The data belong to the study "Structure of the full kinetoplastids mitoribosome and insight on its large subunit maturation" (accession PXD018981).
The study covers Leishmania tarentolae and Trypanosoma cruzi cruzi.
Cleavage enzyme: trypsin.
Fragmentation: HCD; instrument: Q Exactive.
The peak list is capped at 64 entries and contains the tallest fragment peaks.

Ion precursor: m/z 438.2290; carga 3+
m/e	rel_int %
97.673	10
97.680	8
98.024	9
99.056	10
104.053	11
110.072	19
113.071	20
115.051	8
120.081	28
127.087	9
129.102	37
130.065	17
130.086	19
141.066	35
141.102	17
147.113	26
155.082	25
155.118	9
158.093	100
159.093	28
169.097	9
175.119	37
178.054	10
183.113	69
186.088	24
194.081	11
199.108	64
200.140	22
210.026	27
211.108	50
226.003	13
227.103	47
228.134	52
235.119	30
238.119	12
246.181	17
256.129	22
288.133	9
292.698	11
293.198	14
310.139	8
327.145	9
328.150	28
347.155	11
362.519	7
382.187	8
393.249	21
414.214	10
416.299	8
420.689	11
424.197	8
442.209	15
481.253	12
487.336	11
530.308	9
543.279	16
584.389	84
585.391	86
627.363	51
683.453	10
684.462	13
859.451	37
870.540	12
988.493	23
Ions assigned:
mz,ion
147.113,y1 +K
246.181,y2 +V
393.249,y3 +F
530.308,y4 +H
627.363,y5 +P
859.451,y7 +TM
988.493,y8 +E
543.279,y9++ +P
362.519,y9+++
228.134,b2 +LN
129.102,y1-H2O
130.086,y1-NH3
211.108,b2-NH3
200.140,a2
310.139,internal PET-H2O
328.150,internal PET
382.187,internal PHF
481.253,internal PHFV
104.053,immonium M
110.072,immonium H
120.081,immonium F
Rank 1: LNPETMPHFVK (99%)
Bonds covered: 8 of 10; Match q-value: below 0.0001; Protein match: Translation initiation factor IF-2, chloroplastic (LtaPh_2211900, A0A640KHR1); Position in protein: 117-127; Protein's organism: Leishmania tarentolae; Precursor neutral mass: 1311.665 Da; Order taken from the database: L1-N2, T5-M6
Likely co-fragmented peptide: NAPGTWVPALKR, 3+, precursor 437.25. Ions: y1 175.119, b2 186.088, y3 416.299, y4 487.336, y5 584.389, y6 683.453